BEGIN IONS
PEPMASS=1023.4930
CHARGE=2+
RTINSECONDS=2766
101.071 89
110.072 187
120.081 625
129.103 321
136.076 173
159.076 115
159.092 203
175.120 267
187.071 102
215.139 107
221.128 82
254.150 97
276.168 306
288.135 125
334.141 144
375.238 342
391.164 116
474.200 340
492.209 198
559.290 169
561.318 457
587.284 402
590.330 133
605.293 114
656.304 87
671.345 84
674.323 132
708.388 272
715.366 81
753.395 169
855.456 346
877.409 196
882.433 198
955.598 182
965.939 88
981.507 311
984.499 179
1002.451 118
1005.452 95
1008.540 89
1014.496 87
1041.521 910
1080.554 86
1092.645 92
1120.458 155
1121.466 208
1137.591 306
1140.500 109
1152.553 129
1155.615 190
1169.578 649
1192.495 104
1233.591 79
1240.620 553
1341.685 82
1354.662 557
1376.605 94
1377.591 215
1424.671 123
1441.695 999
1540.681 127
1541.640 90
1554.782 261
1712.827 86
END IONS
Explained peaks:
  101.071 imm. Q
  120.081 imm. F
  159.076 a2
  159.092 imm. W
  175.120 y1
  187.071 b2
  215.139 internal TL
  276.168 y2
  334.141 b3
  375.238 y3
  391.164 b4
  474.200 b5-H2O
  492.209 b5
  561.318 y4
  587.284 b6-H2O
  605.293 b6
  674.323 b7-H2O
  708.388 y5
  855.456 y6
  877.409 b9
  984.499 y7
  1014.496 precursor-H2O^2+
  1041.521 y8
  1152.553 y9-NH3
  1169.578 y9
  1240.620 y10
  1354.662 y11
  1424.671 y12-NH3
  1441.695 y12
  1554.782 y13
Best hit: DAFGTLSNAQGEFFWVTR (firm, 99%)
Elemental formula: C94H132N24O28
Calculated mass: 2044.9643 Da
Share of listed intensity explained: 66%
Cleavages seen: 16 of 17
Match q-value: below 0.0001
Probable second peptide in the scan: VGEGPFPTEMSLQEAEDLGVVEYGTVTGR, 3+, precursor 1023.17. Ions: y6 590.330, y7 753.395, y8 882.433, y9 981.507, y11 1137.591

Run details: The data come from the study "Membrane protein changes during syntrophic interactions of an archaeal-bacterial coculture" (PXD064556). Species in the dataset: Nitratidesulfovibrio vulgaris str. Hildenborough and Methanococcus maripaludis S2. Recorded for this sample: material: whole cells; medium: CCMA medium, anaerobic, 37 °C; time: stationary phase. Digest: trypsin. Acquired on Orbitrap Exploris 480 with HCD.